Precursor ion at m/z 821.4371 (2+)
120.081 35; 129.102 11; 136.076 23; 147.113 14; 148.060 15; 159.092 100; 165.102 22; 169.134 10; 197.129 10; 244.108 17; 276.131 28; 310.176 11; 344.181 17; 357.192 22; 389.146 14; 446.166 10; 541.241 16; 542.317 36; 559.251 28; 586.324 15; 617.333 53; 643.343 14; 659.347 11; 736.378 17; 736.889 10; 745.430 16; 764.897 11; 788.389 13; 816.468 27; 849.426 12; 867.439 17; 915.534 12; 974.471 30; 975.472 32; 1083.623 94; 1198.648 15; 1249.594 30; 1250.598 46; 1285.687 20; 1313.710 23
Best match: LGWSDPAVAKPMLEK [near certain]
Mods: none; Monoisotopic mass: 1640.8596 Da; Mass error: +0.0 ppm; Matched intensity: 57%; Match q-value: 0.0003; Source protein: Ketoreductase domain-containing protein (PSYICH_LOCUS8297, A0A9P0CQE6); Organism: Psylliodes chrysocephalus
Labelled peaks:
| m/z | ion |
|---|---|
| 129.102 | y1-H2O |
| 147.113 | y1 |
| 159.092 | Imm-W |
| 244.108 | GW internal |
| 357.192 | b3 |
| 389.146 | WSD internal |
| 446.166 | GWSD internal |
| 541.241 | b5-H2O |
| 542.317 | y10^2+ |
| 559.251 | b5 |
| 617.333 | y5 |
| 643.343 | y12^2+ |
| 736.378 | y13^2+ |
| 745.430 | y6 |
| 764.897 | y14^2+ |
| 816.468 | y7 |
| 915.534 | y8 |
| 1083.623 | y10 |
| 1198.648 | y11 |
| 1285.687 | y12 |

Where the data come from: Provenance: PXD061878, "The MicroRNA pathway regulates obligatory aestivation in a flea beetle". organism=Psylliodes chrysocephalus. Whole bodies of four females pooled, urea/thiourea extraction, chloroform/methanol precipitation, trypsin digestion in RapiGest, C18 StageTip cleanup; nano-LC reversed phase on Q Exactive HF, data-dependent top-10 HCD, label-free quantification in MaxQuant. Experimental condition: material: whole body, adult females (pool of 4). The digesting enzyme was trypsin. Dissociation method: HCD.